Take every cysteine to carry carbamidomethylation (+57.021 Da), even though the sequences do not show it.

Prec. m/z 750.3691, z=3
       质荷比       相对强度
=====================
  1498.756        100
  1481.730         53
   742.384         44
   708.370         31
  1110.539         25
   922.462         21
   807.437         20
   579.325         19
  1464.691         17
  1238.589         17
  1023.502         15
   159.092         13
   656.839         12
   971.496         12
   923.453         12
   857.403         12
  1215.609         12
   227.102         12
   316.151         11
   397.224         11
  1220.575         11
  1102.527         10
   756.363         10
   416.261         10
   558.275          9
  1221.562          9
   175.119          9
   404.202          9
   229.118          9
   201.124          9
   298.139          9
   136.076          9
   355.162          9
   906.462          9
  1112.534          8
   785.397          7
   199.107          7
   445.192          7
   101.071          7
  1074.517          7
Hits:
* LDSLEINPEQSTDVEYLQR (confidence 0.99)
Mods: none; Calculated monoisotopic mass: 2248.0859 Da; Precursor mass error: -0.2 ppm; Neutral mass: 2248.085 Da
Peak annotations: Imm-Q at 101.071, Imm-Y at 136.076, y1 at 175.119, int PE-CO at 199.107, a2 at 201.124, int PE at 227.102, b2 at 229.118, b3-H2O at 298.139, b3 at 316.151, int PEQ at 355.162, y3 at 416.261, int DSLE at 445.192, b5 at 558.275, y4 at 579.325, y5 at 708.370, b7 at 785.397, y6 at 807.437, y7 at 922.462, y8 at 1023.502, y9 at 1110.539, y10-H2O at 1220.575, y10-NH3 at 1221.562, y10 at 1238.589, y12 at 1464.691

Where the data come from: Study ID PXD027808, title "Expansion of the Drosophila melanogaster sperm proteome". Sample: Drosophila melanogaster. Experimental condition: strain: w1118; material: sperm from seminal vesicles; time: 7 days old; medium: cornmeal medium. The proteins had been digested by trypsin. MS/MS acquired on Q Exactive.